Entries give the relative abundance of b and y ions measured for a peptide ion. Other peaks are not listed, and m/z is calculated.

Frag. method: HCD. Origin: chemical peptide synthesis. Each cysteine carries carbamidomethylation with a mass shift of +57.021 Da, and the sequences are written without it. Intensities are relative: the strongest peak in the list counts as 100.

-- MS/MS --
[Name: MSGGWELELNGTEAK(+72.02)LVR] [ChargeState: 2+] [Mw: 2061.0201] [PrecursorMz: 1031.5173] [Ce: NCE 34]
#mz	rel. int.	annotation
1786.9333	6.1	y15+
1543.8326	37.0	y13+
1414.7900	63.6	y12+
1301.7059	87.0	y11+
1172.6633	90.0	y10+
1059.5793	100.0	y9+
945.5364	66.7	y8+
890.3713	9.8	b8+
888.5149	12.1	y7+
787.4672	14.6	y6+
658.4246	20.1	y5+
648.2446	18.0	b6+
587.3875	10.4	y4+
519.2020	9.5	b5+
387.2714	17.6	y3+
276.1013	17.6	b3+
274.1874	11.0	y2+
219.0798	11.7	b2+
175.1190	60.8	y1+

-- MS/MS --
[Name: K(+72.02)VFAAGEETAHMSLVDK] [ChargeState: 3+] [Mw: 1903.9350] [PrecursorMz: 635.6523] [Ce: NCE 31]
#mz	rel. int.	annotation
1344.6252	3.5	b12+
1316.6151	2.9	y12+
1130.5510	29.9	y10+
1001.5084	18.9	y9+
900.4608	22.8	y8+
829.4236	68.5	y7+
822.4085	56.4	b15++
803.3825	30.9	y15++
775.3985	10.1	b7+
729.8483	53.5	y14++
716.3323	30.9	b13++
694.3297	43.0	y13++
658.8112	32.5	y12++
565.7792	17.8	y10++
474.2922	6.6	y4+
447.2602	55.5	b3+
361.2082	27.4	y3+
300.1918	62.0	b2+
262.1397	82.6	y2+
181.1077	19.5	y3++
147.1128	100.0	y1+

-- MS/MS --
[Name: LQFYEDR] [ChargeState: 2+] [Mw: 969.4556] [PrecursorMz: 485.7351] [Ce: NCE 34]
#mz	rel. int.	annotation
857.3788	9.5	y6+
729.3203	100.0	y5+
582.2518	29.5	y4+
419.1885	11.4	y3+
389.2183	0.9	b3+
291.6295	2.6	y4++
290.1459	21.5	y2+
242.1499	26.4	b2+
175.1190	34.3	y1+

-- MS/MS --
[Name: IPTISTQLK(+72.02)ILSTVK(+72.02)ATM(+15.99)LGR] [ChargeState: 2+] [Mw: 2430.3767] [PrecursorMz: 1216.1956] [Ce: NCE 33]
#mz	rel. int.	annotation
1690.9772	54.2	y14+
1577.8931	54.8	y13+
1377.7770	100.0	y12+
1264.6930	66.4	y11+
1151.6089	81.6	y10+
1064.5769	53.6	y9+
741.4141	54.1	b7+
684.4109	77.7	b12++
312.1918	75.0	b3+
211.1441	43.3	b2+
175.1190	98.8	y1+

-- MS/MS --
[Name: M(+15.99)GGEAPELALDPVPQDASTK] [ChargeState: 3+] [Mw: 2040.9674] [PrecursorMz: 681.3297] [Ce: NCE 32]
#mz	rel. int.	annotation
1296.6140	0.2	b13+
1241.6372	1.0	y12+
1170.6001	3.8	y11+
1100.4928	5.0	b11+
1057.5160	11.6	y10+
985.4659	2.7	b10+
942.4891	53.0	y9+
919.4625	0.2	y18++
872.3818	19.7	b9+
845.4363	4.9	y8+
826.4305	0.3	y16++
801.3447	19.7	b8+
746.3679	100.0	y7+
688.2607	46.0	b7+
649.3151	4.5	y6+
621.3223	0.8	y12++
585.8037	1.0	y11++
521.2566	10.9	y5+
471.7482	1.6	y9++
462.1653	18.7	b5+
423.2218	3.1	y8++
373.6876	18.9	y7++
335.1925	9.9	y3+
262.0856	3.3	b3+
248.1605	2.1	y2+
205.0641	4.3	b2+
147.1128	18.0	y1+